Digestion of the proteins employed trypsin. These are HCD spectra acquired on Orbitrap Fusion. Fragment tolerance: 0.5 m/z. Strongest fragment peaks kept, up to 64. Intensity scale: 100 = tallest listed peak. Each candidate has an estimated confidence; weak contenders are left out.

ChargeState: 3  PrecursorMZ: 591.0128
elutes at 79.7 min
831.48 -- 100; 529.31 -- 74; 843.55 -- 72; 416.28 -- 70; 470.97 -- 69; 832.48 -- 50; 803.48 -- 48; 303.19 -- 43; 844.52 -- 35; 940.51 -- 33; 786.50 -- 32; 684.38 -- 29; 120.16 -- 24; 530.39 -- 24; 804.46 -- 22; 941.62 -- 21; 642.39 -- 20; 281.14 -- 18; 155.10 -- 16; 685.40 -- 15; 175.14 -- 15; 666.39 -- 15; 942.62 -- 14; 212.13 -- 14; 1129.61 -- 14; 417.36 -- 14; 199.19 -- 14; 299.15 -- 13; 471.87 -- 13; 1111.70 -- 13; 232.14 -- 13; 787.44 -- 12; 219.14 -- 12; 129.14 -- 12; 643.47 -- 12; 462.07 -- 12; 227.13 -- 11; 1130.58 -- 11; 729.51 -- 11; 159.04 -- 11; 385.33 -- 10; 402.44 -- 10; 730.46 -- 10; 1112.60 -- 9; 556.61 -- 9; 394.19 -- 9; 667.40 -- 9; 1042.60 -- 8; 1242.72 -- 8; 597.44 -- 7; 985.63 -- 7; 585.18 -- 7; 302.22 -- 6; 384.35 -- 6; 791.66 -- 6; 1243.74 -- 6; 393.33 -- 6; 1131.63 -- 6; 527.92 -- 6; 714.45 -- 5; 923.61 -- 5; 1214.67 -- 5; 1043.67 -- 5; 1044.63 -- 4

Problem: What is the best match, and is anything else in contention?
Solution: IDRVLSFPGGSLLLAGR (prob. 99%)

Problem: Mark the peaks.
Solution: 831.48 b7+; 529.31 y5+; 843.55 y9+; 416.28 y4+; 470.97 y10++; 832.48 b7+ isotope; 803.48 a7+; 303.19 y3+; 844.52 y9+ isotope; 940.51 y10+; 786.50 y8+; 684.38 b6+; 120.16 imm F; 530.39 y5+ isotope; 941.62 y10+ isotope; 642.39 y6+; 685.40 b6+ isotope; 175.14 y1+; 666.39 b6-H2O+; 1129.61 b11+; 417.36 y4+ isotope; 299.15 b5++; 232.14 y2+; 787.44 y8+ isotope; 1130.58 b11+ isotope; 729.51 y7+; 385.33 b3+; 394.19 y8++; 1042.60 b10+; 1242.72 b12+; 597.44 b5+; 985.63 b9+; 585.18 prec-H2O+++; 1243.74 b12+ isotope; 923.61 y10-NH3+; 1214.67 a12+; 1043.67 b10+ isotope

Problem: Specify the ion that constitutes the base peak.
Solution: The peak at m/z 831.48 is the ion b7+, which here means the first 7 residues (IDRVLSF), charge 1+.